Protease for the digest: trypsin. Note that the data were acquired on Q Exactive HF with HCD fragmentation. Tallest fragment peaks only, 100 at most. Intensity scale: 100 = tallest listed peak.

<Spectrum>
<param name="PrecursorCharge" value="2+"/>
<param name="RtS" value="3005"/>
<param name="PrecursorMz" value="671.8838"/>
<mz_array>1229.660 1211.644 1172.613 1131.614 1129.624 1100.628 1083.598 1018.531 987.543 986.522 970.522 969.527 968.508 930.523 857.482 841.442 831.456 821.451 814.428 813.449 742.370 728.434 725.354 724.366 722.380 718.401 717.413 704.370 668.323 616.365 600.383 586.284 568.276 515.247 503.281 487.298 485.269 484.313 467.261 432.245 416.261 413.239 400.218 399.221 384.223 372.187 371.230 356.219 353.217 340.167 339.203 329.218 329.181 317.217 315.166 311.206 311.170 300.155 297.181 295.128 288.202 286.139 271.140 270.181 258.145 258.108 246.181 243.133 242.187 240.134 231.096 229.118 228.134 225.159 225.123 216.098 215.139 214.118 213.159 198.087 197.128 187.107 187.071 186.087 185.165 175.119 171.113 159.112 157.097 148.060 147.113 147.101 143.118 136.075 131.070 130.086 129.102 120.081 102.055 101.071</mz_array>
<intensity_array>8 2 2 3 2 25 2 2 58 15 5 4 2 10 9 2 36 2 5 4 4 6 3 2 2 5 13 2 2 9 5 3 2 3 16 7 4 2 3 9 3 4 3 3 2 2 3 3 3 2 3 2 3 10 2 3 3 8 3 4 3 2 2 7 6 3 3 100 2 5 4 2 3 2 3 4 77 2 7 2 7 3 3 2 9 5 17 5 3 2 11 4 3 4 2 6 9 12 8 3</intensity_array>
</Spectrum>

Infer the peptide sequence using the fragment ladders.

The neutral mass is 1341.753 Da for the 2+ precursor at m/z 671.8838.

Start at 19.018 (water plus a proton) and follow the y series from the C-terminus:
y1 147.113: +128.095 = K
y2 246.181: +99.068 = V
y3 317.217: +71.036 = A
y4 432.245: +115.028 = D
y5 503.281: +71.036 = A
y6 616.365: +113.084 = L/I
y7 717.413: +101.048 = T
y8 831.456: +114.043 = N
y9 930.523: +99.067 = V
y10 987.543: +57.020 = G
y11 1100.628: +113.085 = L/I
Whole peptide (MH+) minus the last y ion: 242.13 = possibly E + L/I, or K + N (order not shown)

b series from the N-terminal end, starting value H+ (1.007):
b2 243.133: +242.126 = possibly E + L/I, or K + N (order not shown)
b3 356.219: +113.086 = L/I
b4 413.239: +57.020 = G

Result: [242.126 Da]LGVNTLADAVK, incomplete where a mass is shown. Each L may be isoleucine.

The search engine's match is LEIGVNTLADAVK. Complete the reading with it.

LE accounts for the 242.126 gap (calc. 242.127).
Calculated mass 1341.750 Da; observed 1341.753 Da.

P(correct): 0.99
Fragment matches: 243.133: b2+ | 215.139: a2+ | 987.543: y10+ | 831.456: y8+ | 1100.628: y11+ | 171.113: int. IG | 503.281: y5+ | 717.413: y7+ | 147.113: y1+ | 930.523: y9+ | 317.217: y3+ | 616.365: y6+ | 432.245: y4+ | 129.102: y1-H2O+ | 102.055: imm E | 300.155: int. EIG | 270.181: int. IGV | 130.086: y1-NH3+ | 814.428: y8-NH3+ | 970.522: y10-NH3+ | 485.269: y5-H2O+ | 216.098: int. NT | 969.527: y10-H2O+ | 813.449: y8-H2O+ | 413.239: b4+ | 399.221: int. EIGV | 143.118: int. IG-CO | 246.181: y2+ | 225.123: b2-H2O+ | 329.181: int. NTL | 400.218: int. NTLA | 356.219: b3+ | 157.097: int. GV | 258.108: int. ADA | 187.071: int. AD | 311.170: int. NTL-H2O | 372.187: int. GVNT | 271.140: int. GVN | 198.087: int. NT-H2O | 214.118: int. VN | 315.166: int. VNT | 286.139: int. DAV | 384.223: int. IGVN | 1083.598: y11-NH3+